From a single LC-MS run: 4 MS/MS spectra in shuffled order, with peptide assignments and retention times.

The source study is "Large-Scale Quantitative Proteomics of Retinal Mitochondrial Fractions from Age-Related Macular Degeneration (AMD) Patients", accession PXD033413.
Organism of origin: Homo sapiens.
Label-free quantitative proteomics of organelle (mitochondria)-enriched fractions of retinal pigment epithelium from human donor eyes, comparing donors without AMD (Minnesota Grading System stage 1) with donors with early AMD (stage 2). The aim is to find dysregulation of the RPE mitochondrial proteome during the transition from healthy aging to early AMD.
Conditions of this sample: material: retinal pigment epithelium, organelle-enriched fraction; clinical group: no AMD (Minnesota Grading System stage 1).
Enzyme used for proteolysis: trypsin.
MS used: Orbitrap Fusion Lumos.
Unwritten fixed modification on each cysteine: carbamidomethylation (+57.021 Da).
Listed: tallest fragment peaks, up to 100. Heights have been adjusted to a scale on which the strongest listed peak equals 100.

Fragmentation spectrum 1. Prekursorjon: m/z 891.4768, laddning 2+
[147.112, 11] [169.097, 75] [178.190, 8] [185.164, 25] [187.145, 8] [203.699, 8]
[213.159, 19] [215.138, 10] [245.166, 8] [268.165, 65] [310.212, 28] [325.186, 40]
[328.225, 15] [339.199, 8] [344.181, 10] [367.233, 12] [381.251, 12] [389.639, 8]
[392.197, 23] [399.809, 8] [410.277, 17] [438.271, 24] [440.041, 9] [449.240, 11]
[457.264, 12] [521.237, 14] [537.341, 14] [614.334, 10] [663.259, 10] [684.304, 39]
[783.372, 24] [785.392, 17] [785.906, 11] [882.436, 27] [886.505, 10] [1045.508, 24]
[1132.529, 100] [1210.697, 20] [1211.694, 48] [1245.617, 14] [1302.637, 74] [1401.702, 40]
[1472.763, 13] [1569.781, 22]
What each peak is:
  147.112 y1 +K
  392.197 y3 +NM
  521.237 y4 +E
  684.304 y5 +Y
  783.372 y6 +V
  882.436 y7 +V
  1045.508 y8 +Y
  1132.529 y9 +S
  1245.617 y10 +I
  1302.637 y11 +G
  1401.702 y12 +V
  1472.763 y13 +A
  1569.781 y14 +P
  785.392 y14^2
  213.159 b2 +VL
  310.212 b3 +P
  381.251 b4 +A
  537.341 b6 +VG
  185.164 a2
  169.097 internal PA
  268.165 internal PAV
  325.186 internal PAVG
  438.271 internal PAVGI
  449.240 internal SYVV
Best hit: VLPAVGISYVVYENMK (almost certain)
tR = 130.2 min

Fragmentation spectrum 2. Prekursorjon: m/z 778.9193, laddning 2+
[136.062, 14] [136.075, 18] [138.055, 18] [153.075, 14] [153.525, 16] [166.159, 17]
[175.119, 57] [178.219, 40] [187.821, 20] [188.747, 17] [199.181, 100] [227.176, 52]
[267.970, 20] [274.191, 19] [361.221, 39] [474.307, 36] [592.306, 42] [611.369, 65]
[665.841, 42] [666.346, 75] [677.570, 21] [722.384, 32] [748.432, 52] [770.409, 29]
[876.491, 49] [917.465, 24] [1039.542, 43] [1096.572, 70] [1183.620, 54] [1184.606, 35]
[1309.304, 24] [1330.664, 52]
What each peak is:
  175.119 y1 +R
  274.191 y2 +V
  361.221 y3 +S
  474.307 y4 +L
  611.369 y5 +H
  748.432 y6 +H
  876.491 y7 +Q
  1039.542 y8 +Y
  1096.572 y9 +G
  1183.620 y10 +S
  592.306 y10^2
  1330.664 y11 +F
  665.841 y11^2
  722.384 y12^2 +L
  227.176 b2 +LL
  199.181 a2
  770.409 precursor-17^2
  136.075 immonium Y
Best hit: LLFSGYQHHLSVR (almost certain)
tR = 49.3 min

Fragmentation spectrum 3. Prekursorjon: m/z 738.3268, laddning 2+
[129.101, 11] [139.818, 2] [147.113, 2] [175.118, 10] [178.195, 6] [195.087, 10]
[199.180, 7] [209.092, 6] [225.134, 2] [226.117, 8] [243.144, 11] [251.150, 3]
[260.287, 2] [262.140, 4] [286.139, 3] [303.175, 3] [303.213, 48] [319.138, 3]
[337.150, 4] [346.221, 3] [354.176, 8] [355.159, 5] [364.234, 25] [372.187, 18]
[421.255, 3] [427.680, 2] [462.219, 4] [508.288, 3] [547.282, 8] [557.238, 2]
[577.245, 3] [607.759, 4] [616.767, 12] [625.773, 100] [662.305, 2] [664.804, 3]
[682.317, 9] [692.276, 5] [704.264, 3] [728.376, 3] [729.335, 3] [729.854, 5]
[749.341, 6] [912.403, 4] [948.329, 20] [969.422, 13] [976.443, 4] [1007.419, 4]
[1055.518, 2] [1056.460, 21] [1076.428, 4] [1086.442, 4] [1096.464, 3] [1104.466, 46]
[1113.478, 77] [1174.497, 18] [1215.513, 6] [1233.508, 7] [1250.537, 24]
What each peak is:
  147.113 y1 +K
  262.140 y2 +D
  462.219 y4 +AE
  577.245 y5 +D
  692.276 y6 +D
  1007.419 y9 +SEV
  1104.466 y10 +P
  1233.508 y11 +E
  243.144 b2 +NK
  372.187 b3 +E
  607.759 b11^2
  129.101 y1-18
  225.134 b2-18
  226.117 b2-17
  354.176 b3-18
  355.159 b3-17
Best hit: NKEPSEVDDAEDK (almost certain)
Likely co-fragmented peptide: IIHGSGYSDEDKR (2+, m/z 738.86): y1 175.118, y2 303.213, b3 364.234, b4 421.255, b5 508.288, y4 547.282, y5 662.305, b7 728.376, y6 749.341, y7 912.403, y8 969.422, y9 1056.460, y10 1113.478, b11 1174.497, y11 1250.537
tR = 21.9 min

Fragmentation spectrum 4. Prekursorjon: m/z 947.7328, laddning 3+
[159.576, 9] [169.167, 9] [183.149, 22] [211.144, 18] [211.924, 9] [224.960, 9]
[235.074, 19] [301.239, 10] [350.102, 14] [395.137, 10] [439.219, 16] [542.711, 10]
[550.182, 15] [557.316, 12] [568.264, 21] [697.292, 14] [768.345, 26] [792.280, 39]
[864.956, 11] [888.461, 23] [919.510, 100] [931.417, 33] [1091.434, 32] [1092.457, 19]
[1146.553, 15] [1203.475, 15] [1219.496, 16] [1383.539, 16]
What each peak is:
  439.219 y3 +YEK
  568.264 y4 +E
  768.345 y6 +AE
  931.417 y7 +Y
  1091.434 y8 +C
  1219.496 y9 +Q
  235.074 b2 +SM[Oxidation]
  350.102 b3 +D
  550.182 b5 +EA
  792.280 b7 +NQ
  183.149 internal PL-28
  211.144 internal PL
  395.137 internal CYA
Best hit: SM[Oxidation]DEANQPLLTDQYQCYAEEYEK (almost certain)
tR = 86.0 min